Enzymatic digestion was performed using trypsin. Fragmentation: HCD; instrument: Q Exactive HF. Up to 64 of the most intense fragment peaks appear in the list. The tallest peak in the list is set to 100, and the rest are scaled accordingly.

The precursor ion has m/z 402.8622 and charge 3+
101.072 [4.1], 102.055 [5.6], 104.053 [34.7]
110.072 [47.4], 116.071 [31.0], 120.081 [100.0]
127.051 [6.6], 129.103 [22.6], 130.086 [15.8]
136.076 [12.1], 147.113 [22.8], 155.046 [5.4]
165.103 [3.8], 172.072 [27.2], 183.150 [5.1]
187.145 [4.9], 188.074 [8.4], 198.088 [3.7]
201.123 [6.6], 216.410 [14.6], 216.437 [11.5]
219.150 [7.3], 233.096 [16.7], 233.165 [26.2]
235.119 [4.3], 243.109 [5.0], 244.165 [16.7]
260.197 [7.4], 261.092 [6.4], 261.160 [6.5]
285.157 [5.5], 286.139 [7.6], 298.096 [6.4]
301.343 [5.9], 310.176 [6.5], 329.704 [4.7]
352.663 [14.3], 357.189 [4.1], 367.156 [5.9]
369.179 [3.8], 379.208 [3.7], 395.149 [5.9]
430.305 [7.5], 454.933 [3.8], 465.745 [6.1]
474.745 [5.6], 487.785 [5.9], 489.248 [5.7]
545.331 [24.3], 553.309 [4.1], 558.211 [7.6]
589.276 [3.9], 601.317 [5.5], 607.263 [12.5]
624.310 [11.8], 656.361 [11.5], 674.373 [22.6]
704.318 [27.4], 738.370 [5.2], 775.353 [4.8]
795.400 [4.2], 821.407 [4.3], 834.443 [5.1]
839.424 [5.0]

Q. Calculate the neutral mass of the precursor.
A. 1205.565 Da, which is the difference m/z − 1.00728 multiplied by 3.

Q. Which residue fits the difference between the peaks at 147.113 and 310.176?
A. Gap of 163.063 observed, consistent with residue mass 163.063 for tyrosine (Y).

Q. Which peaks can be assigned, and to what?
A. y1 +K (147.113) | y2 +Y (310.176) | y5 +CGH (607.263) | y6 +P (704.318) | y6(2+) (352.663) | y7 +A (775.353) | b2 +FL (261.160) | y1-H2O (129.103) | y1-NH3 (130.086) | a2 (233.165) | internal GNA (243.109) | internal LGN (285.157) | internal CGH (298.096) | internal PCGH (395.149) | internal PCGHY (558.211) | immonium H (110.072) | immonium F (120.081) | immonium Y (136.076)

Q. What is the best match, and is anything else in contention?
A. FLGNAPCGHYK
Match confidence: firm

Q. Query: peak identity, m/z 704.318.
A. The annotation at m/z 704.318 is y6, which stands for the last 6 residues (PCGHYK), charge 1+.

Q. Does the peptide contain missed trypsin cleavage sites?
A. Zero missed sites.

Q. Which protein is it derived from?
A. Large ribosomal subunit protein mL46 (Mrpl46, Q9EQI8), residues 202 to 212.